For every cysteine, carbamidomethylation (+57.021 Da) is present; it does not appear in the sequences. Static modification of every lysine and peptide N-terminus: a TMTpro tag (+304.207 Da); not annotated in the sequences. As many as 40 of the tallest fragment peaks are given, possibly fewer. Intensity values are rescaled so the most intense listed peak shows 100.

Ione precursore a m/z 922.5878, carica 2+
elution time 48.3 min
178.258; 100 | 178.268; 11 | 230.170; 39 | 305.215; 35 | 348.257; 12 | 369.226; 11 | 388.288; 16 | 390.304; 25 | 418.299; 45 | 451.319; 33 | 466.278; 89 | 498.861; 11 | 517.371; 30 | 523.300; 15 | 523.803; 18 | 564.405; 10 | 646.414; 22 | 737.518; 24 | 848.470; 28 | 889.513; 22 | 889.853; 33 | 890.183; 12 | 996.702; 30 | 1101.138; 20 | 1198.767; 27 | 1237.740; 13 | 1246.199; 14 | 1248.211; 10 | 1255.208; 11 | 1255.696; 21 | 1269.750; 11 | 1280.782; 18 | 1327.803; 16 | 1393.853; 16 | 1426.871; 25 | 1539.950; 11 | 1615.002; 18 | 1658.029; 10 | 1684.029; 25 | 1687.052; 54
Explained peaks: 418.299 b1; 305.215 tag ion; 451.319 y1; 996.702 y3; 517.371 b2; 848.470 b5; 1198.767 y5; 390.304 a1; 1426.871 y7; 646.414 b3; 1280.782 b6; 1327.803 y6; 1393.853 b7; 564.405 y2
Peptide matches:
1) IVESDKLK (0.99)
Intensity explained: 36%
Species: Mus musculus
Precursor neutral mass: 1843.161 Da
Residues whose order the peaks leave open: S4-D5

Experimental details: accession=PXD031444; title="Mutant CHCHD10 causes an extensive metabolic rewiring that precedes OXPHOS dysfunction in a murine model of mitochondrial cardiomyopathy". Sample origin: Mus musculus. The sample: material: heart. The protein sample was treated with trypsin for digestion. Spectra from Orbitrap Fusion Lumos, fragmentation method HCD.